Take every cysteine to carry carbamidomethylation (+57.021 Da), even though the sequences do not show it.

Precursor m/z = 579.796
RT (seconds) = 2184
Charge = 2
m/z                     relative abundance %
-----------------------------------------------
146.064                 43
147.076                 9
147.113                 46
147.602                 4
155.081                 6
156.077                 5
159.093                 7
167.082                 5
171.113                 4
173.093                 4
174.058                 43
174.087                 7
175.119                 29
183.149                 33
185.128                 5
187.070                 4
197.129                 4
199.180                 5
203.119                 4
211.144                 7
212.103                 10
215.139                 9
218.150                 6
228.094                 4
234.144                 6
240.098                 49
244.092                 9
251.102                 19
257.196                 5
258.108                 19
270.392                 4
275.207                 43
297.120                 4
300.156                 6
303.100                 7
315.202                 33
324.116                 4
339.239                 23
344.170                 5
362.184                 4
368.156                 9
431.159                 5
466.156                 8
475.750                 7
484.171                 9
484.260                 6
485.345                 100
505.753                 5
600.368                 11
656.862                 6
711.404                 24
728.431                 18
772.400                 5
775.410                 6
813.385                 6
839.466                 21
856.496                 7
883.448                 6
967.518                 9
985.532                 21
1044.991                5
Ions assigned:
y1	147.113
y2	275.207
y4	485.345
y5	600.368
y6	728.431
y7	856.496
y8	985.532
b1	174.058
b2	303.100
b3	431.159
y2-H2O	257.196
y6-NH3	711.404
y7-NH3	839.466
y8-H2O	967.518
y8-H2O++	484.260
a1	146.064
int(PI-CO)	183.149
int(PI)	211.144
int(EQ-H2O)	240.098
int(QD)	244.092
int(EQ)	258.108
int(PIK)	339.239
ID: (ac)-MEQQDPIKK, 99%
Modifications: acetylation on the N-terminus | Theoretical neutral mass: 1157.5751 Da | Bonds covered: 7 of 8 | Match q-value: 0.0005 | Organism: Equus caballus | Neutral mass: 1157.577 Da

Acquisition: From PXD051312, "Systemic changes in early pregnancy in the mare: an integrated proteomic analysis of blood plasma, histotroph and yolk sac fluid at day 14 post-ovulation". The analysed material came from Equus caballus. Protease for the digest: trypsin. The technique used to fragment the peptides was HCD.